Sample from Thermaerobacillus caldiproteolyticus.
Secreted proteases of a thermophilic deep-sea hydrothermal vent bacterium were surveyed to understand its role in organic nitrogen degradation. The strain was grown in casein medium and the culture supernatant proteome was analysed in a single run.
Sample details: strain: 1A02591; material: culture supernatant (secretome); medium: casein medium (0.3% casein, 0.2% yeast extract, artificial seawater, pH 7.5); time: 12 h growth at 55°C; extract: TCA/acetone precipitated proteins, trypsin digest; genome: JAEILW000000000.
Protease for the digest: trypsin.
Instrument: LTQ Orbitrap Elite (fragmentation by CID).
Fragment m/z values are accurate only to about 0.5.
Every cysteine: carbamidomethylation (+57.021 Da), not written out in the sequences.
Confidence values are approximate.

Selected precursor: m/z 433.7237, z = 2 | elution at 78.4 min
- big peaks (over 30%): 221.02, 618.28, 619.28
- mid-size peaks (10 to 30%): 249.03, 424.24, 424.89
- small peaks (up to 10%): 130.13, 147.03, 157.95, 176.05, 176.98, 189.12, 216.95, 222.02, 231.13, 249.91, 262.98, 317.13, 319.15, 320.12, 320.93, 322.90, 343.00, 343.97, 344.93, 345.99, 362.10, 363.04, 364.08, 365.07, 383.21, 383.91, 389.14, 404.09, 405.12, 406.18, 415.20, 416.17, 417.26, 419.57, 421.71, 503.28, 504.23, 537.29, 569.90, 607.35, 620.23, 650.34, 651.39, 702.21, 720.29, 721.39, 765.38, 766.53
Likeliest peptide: TFDWGIK (very high)
Theoretical neutral mass: 865.4334 Da
Bonds covered: 5 of 6
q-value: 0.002
Source protein: Methionine--tRNA ligase (metG, A0A7V9Z9S7)
Location: 209-215
Observed mass: 865.433 Da
Peptide ends: one end was not made by the enzyme
Annotated peaks: 618.28: y5; 221.02: a2; 619.28: y5 M+1; 424.89: p-H2O^2; 249.03: b2; 503.28: y4; 765.38: y6; 364.08: b3; 766.53: y6 M+1; 383.21: y6^2; 317.13: y3; 720.29: b6; 504.23: y4 M+1; 365.07: b3 M+1; 721.39: b6 M+1